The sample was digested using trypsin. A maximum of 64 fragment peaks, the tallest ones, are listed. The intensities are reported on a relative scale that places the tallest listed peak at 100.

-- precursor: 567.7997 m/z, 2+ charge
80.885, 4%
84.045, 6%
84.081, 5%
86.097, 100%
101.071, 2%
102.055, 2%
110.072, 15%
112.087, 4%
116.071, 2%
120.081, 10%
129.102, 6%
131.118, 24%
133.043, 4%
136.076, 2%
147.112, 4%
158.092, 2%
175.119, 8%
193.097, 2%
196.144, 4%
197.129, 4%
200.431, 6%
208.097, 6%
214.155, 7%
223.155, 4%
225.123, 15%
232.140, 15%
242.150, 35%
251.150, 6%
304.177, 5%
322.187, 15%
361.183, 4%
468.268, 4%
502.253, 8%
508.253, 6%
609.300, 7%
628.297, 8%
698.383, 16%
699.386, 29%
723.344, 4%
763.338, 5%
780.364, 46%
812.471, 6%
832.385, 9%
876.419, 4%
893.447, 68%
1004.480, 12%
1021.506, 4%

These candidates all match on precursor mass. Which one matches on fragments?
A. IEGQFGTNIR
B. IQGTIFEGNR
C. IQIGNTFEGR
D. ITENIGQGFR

The answer is C.

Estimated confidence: confident, 99%
What each peak is: imm E-H2O = 84.045 | imm L/I = 86.097 | imm Q = 101.071 | imm E = 102.055 | imm R-NH3 = 112.087 | imm F = 120.081 | y(1)-NH3 = 158.092 | y(1) = 175.119 | a(2) = 214.155 | b(2)-NH3 = 225.123 | y(2) = 232.140 | b(2) = 242.150 | y(3) = 361.183 | y(9)-H2O++ = 502.253 | y(4) = 508.253 | y(5) = 609.300 | y(6) = 723.344 | y(7)-NH3 = 763.338 | y(7) = 780.364 | y(8)-NH3 = 876.419 | y(8) = 893.447 | y(9)-NH3 = 1004.480 | y(9) = 1021.506